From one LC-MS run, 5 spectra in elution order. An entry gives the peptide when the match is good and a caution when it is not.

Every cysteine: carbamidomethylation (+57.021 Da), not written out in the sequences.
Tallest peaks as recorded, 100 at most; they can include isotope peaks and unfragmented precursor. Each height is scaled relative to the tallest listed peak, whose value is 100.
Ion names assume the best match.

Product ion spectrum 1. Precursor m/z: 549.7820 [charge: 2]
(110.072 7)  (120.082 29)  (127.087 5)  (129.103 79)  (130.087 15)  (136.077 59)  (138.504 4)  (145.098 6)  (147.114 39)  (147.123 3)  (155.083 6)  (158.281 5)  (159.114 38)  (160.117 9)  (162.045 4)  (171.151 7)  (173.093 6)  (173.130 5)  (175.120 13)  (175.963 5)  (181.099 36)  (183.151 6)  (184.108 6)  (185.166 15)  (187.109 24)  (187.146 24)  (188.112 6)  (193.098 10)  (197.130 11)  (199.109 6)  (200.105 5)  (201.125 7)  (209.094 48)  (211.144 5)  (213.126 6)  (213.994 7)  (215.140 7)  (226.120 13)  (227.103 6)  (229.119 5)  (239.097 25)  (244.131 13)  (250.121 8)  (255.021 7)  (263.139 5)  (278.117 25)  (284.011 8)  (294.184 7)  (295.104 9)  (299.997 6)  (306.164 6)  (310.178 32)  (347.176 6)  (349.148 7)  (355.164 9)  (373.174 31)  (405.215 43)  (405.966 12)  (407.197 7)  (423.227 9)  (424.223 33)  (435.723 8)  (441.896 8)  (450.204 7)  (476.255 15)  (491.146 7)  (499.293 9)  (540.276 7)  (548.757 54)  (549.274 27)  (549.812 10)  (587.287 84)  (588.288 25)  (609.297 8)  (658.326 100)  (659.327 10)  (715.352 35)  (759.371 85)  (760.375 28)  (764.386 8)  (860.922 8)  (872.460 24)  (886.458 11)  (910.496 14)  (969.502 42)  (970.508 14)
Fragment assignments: 658.326 -> y5 | 759.371 -> y6 | 587.287 -> y4 | 129.103 -> y1-H2O | 136.077 -> imm Y | 209.094 -> b2-H2O | 969.502 -> y8 | 147.114 -> y1 | 424.223 -> y3 | 310.178 -> y2 | 760.375 -> y6+i | 588.288 -> y4+i | 278.117 -> int. YN | 187.146 -> int. LT-CO | 872.460 -> y7 | 476.255 -> y8-H2O(2+) | 130.087 -> y1-NH3 | 970.508 -> y8+i | 197.130 -> int. LT-H2O | 659.327 -> y5+i | 423.227 -> b4-H2O | 250.121 -> int. YN-CO | 407.197 -> y3-NH3 | 215.140 -> int. LT | 450.204 -> int. TAYN | 199.109 -> a2 | 173.093 -> int. TA | 155.083 -> int. TA-H2O | 145.098 -> int. TA-CO | 183.151 -> int. PL-CO | 227.103 -> b2 | 211.144 -> int. PL
Putative peptide: EPLTAYNYK (99%)

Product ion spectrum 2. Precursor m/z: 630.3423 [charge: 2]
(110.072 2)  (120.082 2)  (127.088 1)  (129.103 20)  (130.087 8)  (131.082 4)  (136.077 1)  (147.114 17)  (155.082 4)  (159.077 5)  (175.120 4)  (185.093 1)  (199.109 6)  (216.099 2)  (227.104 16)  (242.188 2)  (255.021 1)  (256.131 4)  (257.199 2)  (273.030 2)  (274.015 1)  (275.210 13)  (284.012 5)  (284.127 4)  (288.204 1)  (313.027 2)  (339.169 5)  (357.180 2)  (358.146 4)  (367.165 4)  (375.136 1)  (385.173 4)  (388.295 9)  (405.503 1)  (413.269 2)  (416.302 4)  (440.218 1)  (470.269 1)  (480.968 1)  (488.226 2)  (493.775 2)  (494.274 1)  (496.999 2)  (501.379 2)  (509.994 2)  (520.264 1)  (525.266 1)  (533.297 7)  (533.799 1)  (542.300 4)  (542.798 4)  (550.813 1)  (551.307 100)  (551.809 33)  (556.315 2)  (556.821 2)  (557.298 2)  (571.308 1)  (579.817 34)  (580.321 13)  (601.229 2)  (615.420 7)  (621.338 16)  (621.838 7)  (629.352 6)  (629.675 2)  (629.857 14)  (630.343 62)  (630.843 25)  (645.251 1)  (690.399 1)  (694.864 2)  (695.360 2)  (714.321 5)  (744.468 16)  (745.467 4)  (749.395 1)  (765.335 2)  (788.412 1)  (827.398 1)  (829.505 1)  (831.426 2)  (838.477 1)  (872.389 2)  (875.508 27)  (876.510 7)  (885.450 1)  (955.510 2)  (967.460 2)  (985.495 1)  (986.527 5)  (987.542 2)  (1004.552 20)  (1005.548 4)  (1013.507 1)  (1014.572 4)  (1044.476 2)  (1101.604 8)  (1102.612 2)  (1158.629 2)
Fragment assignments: 551.307 -> y9(2+) | 630.343 -> prec(2+) | 579.817 -> y10(2+) | 551.809 -> y9(2+)+i | 875.508 -> y7 | 630.843 -> prec(2+)+i | 1004.552 -> y8 | 129.103 -> y1-H2O | 147.114 -> y1 | 227.104 -> int. PE | 621.338 -> prec-H2O(2+) | 744.468 -> y6 | 580.321 -> y10(2+)+i | 275.210 -> y2 | 388.295 -> y3 | 1101.604 -> y9 | 130.087 -> y1-NH3 | 876.510 -> y7+i | 615.420 -> y5 | 621.838 -> prec-H2O(2+)+i | 199.109 -> int. PE-CO | 714.321 -> int. PEMQ(deam)NI | 159.077 -> b2 | 1005.548 -> y8+i | 542.798 -> y9-NH3(2+) | 358.146 -> int. PEM | 155.082 -> int. GP | 385.173 -> b4 | 367.165 -> b4-H2O | 542.300 -> y9-H2O(2+) | 131.082 -> a2 | 256.131 -> b3 | 745.467 -> y6+i | 284.127 -> int. GPE | 1102.612 -> y9+i | 357.180 -> a4 | 493.775 -> y8-H2O(2+) | 872.389 -> b8 | 1158.629 -> y10 | 242.188 -> int. LK | 967.460 -> b9-H2O | 501.379 -> y4 | 601.229 -> int. PEMQ(deam)N | 257.199 -> y2-H2O | 127.088 -> int. GP-CO | 494.274 -> y8-H2O(2+)+i | 375.136 -> int. MQ(deam)N | 571.308 -> y10-NH3(2+)
Putative peptide: TGPEMQ(deam)NILKK (98%)

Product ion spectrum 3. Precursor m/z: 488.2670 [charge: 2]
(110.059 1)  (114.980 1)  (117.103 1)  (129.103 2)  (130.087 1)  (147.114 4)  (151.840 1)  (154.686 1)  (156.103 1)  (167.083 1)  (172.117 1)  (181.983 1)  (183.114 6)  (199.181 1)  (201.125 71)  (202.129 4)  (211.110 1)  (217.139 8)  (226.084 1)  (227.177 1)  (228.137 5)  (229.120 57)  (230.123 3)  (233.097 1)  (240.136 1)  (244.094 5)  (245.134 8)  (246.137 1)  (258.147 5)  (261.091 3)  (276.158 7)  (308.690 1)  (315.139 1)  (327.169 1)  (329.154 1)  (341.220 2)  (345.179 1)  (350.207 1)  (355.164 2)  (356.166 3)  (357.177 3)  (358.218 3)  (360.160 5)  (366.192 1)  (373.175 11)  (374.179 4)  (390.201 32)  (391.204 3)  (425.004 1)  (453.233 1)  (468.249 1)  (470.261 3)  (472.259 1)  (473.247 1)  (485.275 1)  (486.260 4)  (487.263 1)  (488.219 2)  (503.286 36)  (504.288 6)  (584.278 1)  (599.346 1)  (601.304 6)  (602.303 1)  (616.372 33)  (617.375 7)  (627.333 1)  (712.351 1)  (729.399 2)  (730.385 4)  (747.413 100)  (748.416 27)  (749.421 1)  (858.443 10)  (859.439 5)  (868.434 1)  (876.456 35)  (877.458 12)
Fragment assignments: 747.413 -> y6 | 201.125 -> a2 | 229.120 -> b2 | 503.286 -> y4 | 876.456 -> y7 | 616.372 -> y5 | 390.201 -> y3 | 748.416 -> y6+i | 877.458 -> y7+i | 373.175 -> y3-NH3 | 858.443 -> y7-H2O | 245.134 -> int. ML | 217.139 -> int. ML-CO | 276.158 -> y2 | 617.375 -> y5+i | 504.288 -> y4+i | 360.160 -> b3 | 228.137 -> int. LN | 258.147 -> y2-H2O | 244.094 -> int. NE | 859.439 -> y7-H2O+i | 374.179 -> int. Q(deam)ML | 147.114 -> y1 | 202.129 -> a2+i | 730.385 -> y6-NH3 | 486.260 -> y4-NH3 | 357.177 -> int. LNE | 391.204 -> y3+i | 261.091 -> int. Q(deam)M | 230.123 -> b2+i | 358.218 -> int. MLL | 470.261 -> int. LLNE | 129.103 -> y1-H2O | 729.399 -> y6-H2O | 341.220 -> int. LLN | 211.110 -> b2-H2O | 472.259 -> int. MLLN | 485.275 -> y4-H2O | 233.097 -> int. Q(deam)M-CO | 226.084 -> int. NE-H2O | 473.247 -> b4 | 308.690 -> y5(2+) | 130.087 -> y1-NH3 | 749.421 -> y6+2i | 227.177 -> int. LL | 487.263 -> int. Q(deam)MLL | 599.346 -> y5-NH3 | 246.137 -> int. ML+i | 199.181 -> int. LL-CO
Putative peptide: VQ(deam)MLLNEK (99%)

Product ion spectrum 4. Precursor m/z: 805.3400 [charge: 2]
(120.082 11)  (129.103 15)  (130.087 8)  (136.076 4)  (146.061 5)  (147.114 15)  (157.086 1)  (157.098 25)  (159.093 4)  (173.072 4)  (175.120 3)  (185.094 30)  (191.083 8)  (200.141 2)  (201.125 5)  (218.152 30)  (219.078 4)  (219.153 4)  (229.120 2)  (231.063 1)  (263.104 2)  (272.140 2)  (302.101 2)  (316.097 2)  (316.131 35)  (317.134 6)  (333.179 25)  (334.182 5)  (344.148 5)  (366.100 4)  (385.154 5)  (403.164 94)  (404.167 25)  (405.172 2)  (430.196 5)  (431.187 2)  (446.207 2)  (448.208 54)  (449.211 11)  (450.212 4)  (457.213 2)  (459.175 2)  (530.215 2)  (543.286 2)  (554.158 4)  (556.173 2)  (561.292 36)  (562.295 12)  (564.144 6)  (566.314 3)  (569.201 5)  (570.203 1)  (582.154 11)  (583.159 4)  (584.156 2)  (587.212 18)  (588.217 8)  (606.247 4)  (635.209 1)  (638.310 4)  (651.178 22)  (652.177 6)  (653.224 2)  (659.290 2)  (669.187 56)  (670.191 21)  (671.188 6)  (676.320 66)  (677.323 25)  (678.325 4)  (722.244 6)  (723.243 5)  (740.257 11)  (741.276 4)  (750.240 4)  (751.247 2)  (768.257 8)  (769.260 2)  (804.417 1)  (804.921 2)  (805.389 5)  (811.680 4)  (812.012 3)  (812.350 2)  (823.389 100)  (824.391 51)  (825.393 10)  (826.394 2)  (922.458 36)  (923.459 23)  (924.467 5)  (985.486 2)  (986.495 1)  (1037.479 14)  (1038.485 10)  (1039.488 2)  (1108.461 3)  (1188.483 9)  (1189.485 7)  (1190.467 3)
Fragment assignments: 823.389 -> y7 | 676.320 -> y6 | 448.208 -> y4 | 824.391 -> y7+i | 922.458 -> y8 | 561.292 -> y5 | 316.131 -> b2 | 218.152 -> y2 | 677.323 -> y6+i | 333.179 -> y3 | 923.459 -> y8+i | 147.114 -> y1 | 129.103 -> y1-H2O | 1037.479 -> y9 | 562.295 -> y5+i | 449.211 -> y4+i | 120.082 -> imm F | 1038.485 -> y9+i | 825.393 -> y7+2i | 130.087 -> y1-NH3 | 317.134 -> b2+i | 344.148 -> int. DID | 924.467 -> y8+2i | 201.125 -> y2-NH3 | 334.182 -> y3+i | 430.196 -> y4-H2O | 678.325 -> y6+2i | 450.212 -> y4+2i | 159.093 -> imm W | 219.153 -> y2+i | 263.104 -> int. FD | 459.175 -> int. DIDD | 229.120 -> int. DI | 826.394 -> y7+3i | 200.141 -> y2-H2O | 302.101 -> int. DDA | 543.286 -> y5-H2O | 1039.488 -> y9+2i | 659.290 -> y6-NH3 | 231.063 -> int. DD
Putative peptide: (ac)-SWPCDVFDIDDAK (40%); (ac)-SPWCDVFDIDDAK (35%)

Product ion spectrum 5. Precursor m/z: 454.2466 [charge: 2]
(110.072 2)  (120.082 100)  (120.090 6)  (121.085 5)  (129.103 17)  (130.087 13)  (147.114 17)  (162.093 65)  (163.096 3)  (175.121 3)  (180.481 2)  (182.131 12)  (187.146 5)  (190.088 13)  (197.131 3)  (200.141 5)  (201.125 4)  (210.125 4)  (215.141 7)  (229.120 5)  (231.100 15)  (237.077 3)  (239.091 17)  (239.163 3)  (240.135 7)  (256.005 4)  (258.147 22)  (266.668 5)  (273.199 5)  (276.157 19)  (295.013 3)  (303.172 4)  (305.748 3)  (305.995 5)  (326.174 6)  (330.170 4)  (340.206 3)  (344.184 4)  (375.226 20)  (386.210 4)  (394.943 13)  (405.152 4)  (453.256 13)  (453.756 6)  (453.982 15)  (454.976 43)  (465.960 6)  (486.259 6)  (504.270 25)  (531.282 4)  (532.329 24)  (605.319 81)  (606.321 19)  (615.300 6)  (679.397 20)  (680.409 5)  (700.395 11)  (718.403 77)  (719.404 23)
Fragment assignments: 120.082 -> imm F | 605.319 -> y5 | 718.403 -> y6 | 162.093 -> a1 | 504.270 -> y4 | 719.404 -> y6+i | 258.147 -> y2-H2O | 375.226 -> y3 | 276.157 -> y2 | 606.321 -> y5+i | 129.103 -> y1-H2O | 147.114 -> y1 | 231.100 -> int. TE | 130.087 -> y1-NH3 | 190.088 -> b1 | 700.395 -> y6-H2O | 215.141 -> int. LT | 486.259 -> y4-H2O | 326.174 -> int. LTE-H2O | 121.085 -> imm F+i | 229.120 -> int. EV | 187.146 -> int. LT-CO | 303.172 -> b2 | 330.170 -> int. TEV | 344.184 -> int. LTE | 386.210 -> b3-H2O | 201.125 -> int. EV-CO | 197.131 -> int. LT-H2O | 163.096 -> a1+i
Putative peptide: (ac)-FLTEVEK (70%); (ac)-FITEVEK (25%)

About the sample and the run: The sample is from Homo sapiens. Proteins were subjected to digestion with trypsin. Fragmentation type: HCD.